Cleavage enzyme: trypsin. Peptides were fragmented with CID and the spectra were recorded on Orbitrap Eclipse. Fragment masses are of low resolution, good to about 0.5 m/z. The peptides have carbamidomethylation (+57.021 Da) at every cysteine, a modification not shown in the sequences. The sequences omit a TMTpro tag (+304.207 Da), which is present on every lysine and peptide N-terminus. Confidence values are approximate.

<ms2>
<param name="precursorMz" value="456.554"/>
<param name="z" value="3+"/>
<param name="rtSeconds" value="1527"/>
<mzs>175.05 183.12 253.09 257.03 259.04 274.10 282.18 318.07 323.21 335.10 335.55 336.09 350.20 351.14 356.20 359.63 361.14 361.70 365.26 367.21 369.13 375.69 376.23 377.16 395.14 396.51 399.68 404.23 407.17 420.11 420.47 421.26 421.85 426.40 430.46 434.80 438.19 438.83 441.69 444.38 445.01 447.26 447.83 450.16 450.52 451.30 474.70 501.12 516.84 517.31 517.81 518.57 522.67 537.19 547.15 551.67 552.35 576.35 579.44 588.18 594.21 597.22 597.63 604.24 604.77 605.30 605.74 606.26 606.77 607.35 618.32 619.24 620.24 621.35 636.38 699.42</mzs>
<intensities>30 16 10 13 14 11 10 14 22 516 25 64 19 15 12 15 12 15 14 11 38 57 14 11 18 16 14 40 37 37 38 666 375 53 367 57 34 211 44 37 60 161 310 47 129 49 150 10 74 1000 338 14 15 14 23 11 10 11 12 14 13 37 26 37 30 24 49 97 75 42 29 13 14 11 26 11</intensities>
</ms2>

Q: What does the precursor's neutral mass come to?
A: M = (m/z − 1.00728) × 3 = 1366.640 Da.

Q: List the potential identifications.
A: RCEAPDCR, high, 98%

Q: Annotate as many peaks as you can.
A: 175.05: y1 | 335.10: y2 | 450.16: y3 | 547.15: y4 | 618.32: y5 | 517.31: b6(2+) | 597.22: b7(2+) | 619.24: y5 iso1